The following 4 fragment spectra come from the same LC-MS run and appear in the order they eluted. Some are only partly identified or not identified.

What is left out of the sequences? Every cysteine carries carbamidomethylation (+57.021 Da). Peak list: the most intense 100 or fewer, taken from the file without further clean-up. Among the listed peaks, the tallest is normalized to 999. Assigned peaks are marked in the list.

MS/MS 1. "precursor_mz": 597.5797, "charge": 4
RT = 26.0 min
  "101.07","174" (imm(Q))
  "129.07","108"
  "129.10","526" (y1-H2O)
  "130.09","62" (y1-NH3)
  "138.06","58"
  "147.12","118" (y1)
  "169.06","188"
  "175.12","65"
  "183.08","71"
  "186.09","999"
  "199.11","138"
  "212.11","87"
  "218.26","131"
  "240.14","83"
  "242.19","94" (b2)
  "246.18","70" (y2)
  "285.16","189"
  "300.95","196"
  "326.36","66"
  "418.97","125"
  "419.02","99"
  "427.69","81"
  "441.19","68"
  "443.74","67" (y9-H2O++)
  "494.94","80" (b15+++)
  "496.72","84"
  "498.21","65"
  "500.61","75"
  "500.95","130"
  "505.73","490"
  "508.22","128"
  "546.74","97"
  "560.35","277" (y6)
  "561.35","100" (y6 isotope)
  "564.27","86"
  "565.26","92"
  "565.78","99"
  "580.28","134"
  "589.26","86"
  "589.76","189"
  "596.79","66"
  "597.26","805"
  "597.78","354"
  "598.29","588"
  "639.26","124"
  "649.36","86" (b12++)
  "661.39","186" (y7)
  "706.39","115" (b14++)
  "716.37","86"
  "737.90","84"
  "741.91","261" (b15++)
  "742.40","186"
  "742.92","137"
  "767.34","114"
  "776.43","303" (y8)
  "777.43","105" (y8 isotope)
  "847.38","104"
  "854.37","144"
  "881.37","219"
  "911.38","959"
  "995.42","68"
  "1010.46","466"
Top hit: KIKDSNGTEKPVGGAQDTGTGVVK at M+1 (prob. 0.90)
Calculated mass: 2385.2500 Da; Backbone bonds with an ion: 9 of 23; Order not shown by the fragments: K1-I2, K3-V12, G19-V22

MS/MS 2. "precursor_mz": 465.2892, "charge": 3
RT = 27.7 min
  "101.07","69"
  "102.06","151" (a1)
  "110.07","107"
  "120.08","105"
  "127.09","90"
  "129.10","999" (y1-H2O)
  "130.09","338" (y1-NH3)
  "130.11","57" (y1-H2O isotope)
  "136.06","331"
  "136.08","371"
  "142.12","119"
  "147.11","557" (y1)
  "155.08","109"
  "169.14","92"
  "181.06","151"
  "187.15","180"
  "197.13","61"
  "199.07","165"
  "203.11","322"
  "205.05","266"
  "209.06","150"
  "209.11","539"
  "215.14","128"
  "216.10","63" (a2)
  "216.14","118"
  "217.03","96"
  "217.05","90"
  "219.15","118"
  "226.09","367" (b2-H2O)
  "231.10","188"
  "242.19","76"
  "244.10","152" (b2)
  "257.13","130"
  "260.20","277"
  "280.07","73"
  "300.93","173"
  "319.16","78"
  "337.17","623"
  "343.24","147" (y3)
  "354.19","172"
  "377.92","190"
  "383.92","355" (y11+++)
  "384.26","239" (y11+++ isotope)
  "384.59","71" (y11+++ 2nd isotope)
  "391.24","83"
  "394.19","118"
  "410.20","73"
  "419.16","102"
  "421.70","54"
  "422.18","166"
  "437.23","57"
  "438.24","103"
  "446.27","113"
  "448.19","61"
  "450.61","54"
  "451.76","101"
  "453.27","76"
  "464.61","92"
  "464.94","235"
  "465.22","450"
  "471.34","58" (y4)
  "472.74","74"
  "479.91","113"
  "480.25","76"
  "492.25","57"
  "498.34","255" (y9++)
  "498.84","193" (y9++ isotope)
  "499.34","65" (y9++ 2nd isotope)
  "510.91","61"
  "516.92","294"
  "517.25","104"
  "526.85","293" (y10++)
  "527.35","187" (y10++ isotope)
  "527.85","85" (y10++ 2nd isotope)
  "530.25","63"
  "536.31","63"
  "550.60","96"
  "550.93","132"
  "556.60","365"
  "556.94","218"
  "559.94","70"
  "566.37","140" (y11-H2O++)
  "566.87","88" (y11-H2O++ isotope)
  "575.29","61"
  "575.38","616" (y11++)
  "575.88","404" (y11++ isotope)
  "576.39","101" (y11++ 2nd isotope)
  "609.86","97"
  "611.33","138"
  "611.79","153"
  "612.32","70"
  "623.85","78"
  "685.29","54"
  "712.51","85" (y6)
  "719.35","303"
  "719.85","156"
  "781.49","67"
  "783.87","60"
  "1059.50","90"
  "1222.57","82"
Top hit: ENPGPSVIKKPVK at M+1 (prob. 0.99)
Calculated mass: 1391.8136 Da; Backbone bonds with an ion: 7 of 12; Order not shown by the fragments: E1-N2, P5-V7, I8-K9, P11-V12

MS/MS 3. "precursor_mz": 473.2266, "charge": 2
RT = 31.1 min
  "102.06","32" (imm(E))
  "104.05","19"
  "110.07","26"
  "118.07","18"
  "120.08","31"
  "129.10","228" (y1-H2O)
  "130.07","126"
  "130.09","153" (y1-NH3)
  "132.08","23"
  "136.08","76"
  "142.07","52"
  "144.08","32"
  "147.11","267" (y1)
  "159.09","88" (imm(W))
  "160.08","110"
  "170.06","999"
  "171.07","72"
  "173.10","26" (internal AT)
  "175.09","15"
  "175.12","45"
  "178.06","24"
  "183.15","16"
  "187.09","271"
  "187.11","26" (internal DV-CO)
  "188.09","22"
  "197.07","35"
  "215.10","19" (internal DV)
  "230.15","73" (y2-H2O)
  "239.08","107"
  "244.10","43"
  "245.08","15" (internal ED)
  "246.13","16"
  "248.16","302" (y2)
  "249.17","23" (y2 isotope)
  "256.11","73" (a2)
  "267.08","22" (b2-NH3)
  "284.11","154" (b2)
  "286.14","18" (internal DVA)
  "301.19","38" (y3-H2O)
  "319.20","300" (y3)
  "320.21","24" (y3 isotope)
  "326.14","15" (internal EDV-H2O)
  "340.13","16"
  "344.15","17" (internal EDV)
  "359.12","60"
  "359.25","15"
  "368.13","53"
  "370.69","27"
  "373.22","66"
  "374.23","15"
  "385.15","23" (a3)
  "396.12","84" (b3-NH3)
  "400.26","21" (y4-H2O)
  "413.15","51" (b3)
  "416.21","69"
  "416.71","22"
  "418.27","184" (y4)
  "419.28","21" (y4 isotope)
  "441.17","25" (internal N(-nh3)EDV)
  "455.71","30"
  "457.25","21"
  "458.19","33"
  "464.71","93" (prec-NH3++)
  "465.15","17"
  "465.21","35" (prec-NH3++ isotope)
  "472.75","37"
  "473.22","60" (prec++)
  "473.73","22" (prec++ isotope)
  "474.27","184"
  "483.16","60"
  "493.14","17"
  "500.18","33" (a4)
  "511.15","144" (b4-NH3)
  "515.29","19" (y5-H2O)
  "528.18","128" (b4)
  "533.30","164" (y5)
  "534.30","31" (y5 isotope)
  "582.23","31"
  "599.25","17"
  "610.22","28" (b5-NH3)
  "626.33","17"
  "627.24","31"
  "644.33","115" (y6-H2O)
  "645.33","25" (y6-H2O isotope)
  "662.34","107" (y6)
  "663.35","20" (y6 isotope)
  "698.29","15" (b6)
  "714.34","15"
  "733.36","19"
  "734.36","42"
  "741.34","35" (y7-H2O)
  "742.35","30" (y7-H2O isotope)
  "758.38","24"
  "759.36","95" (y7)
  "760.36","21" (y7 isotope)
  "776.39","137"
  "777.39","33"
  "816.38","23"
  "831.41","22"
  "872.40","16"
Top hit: WN(-nh3)EDVATK (prob. 0.75); something else (prob. 0.25)

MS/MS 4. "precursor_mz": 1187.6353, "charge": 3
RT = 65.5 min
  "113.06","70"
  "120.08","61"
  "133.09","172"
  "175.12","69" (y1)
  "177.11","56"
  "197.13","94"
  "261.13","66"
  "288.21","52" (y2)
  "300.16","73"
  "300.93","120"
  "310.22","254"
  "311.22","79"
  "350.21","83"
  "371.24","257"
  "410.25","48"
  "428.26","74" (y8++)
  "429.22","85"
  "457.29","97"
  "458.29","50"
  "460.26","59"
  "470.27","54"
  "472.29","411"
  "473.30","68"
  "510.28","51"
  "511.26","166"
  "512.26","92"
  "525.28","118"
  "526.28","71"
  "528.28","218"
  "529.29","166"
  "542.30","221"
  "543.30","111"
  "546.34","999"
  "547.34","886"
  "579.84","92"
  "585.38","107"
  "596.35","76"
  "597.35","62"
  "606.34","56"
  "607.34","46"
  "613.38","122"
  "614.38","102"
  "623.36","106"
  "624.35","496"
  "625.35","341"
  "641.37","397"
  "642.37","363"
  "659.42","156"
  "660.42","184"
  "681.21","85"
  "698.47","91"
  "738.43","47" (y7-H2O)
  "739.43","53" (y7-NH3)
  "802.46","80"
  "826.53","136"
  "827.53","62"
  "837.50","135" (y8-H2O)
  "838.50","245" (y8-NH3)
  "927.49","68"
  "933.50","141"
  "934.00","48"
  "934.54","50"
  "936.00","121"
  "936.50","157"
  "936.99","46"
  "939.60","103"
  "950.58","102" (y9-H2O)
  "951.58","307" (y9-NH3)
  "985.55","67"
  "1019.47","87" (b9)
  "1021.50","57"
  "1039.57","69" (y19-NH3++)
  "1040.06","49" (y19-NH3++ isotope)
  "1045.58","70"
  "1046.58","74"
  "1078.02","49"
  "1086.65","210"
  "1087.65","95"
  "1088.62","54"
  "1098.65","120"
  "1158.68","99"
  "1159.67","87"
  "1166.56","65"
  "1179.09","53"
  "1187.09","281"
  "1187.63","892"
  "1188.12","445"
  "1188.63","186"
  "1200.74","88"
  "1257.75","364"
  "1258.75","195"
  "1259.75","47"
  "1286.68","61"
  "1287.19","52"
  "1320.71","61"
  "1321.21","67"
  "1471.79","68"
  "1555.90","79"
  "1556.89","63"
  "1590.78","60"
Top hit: YEDLEIAANMMKGHHLAPNVTAWIVPGSRAIR (prob. 0.25); M(ox)LTGTVTSIGPQAISQKDPIIILFGEEATEDIR at M+1 (prob. 0.15); M(ox)LTGTVTSIGPQ(deam)AISQKDPIIILFGEEATEDIR (prob. 0.10); M(ox)LTGTVTSIGPQAISQ(deam)KDPIIILFGEEATEDIR (prob. 0.05); something else (prob. 0.45)

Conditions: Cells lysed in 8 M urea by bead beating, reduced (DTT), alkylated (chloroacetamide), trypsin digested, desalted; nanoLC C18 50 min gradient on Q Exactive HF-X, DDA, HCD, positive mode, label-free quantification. Conditions of this sample: material: bacterial cells; medium: meat simulation medium; time: exponential growth phase. Proteins were digested with trypsin. The spectra come from Q Exactive HF-X, and fragmentation was by HCD.